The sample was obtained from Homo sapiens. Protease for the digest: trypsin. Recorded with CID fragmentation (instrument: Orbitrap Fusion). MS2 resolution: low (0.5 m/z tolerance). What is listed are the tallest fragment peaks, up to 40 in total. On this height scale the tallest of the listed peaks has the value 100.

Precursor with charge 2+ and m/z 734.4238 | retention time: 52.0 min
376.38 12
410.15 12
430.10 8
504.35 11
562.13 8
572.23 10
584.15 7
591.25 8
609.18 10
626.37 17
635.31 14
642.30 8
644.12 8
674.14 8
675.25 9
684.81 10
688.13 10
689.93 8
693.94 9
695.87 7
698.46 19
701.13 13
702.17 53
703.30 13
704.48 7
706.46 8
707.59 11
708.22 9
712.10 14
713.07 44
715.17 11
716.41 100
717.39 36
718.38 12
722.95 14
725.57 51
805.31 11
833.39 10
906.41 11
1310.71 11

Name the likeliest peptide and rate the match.
[TMT6plex]-NFATK[Acetyl]MGAK[TMT6plex] (prob. 0.99)

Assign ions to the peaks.
y1 376.38
y3 504.35
y4 635.31
y5 805.31
y6 906.41
b3 562.13
b5 833.39
y2-NH3 430.10
precursor-H2O++ 725.57

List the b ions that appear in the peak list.
b3 and b5.